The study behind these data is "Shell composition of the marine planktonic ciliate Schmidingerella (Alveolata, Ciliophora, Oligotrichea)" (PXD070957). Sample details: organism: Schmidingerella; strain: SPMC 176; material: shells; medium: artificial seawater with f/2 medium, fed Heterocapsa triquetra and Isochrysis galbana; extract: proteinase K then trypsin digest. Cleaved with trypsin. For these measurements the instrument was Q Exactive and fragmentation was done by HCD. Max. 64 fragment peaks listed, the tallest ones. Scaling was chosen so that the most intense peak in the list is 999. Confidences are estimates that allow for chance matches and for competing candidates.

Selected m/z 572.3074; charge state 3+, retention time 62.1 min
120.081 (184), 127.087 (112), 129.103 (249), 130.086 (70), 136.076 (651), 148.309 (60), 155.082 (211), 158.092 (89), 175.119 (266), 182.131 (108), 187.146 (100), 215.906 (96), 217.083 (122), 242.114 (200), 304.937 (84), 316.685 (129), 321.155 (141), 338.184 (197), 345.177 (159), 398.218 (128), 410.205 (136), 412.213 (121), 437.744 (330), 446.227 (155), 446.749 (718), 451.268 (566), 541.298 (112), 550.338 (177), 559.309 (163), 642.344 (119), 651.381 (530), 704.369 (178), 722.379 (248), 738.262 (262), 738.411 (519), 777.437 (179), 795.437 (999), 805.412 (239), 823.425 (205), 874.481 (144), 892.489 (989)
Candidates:
#1 TDKTIYTPGSTVLYR (99%)
Monoisotopic mass: 1713.8938 Da
Precursor mass error: +3.9 ppm
Share of listed intensity explained: 85%
Neutral mass: 1713.900 Da
Cleavage: one end was not made by the enzyme
Marked peaks:
y7 795.44
y8 892.49
y8^2 446.75
imm(Y) 136.08
y3 451.27
y5 651.38
y6 738.41
y8-H2O^2 437.74
y1 175.12
b6 722.38
b7-H2O 805.41
internal PG 155.08
b7 823.43
internal PGS 242.11
y2 338.18
y7-H2O 777.44
b6-H2O 704.37
y4 550.34
b5 559.31
b3 345.18
b4 446.23
y8-H2O 874.48
y2-NH3 321.16
y7^2 398.22
b2 217.08
b7^2 412.21
b5-H2O 541.30
internal PG-CO 127.09
y1-NH3 158.09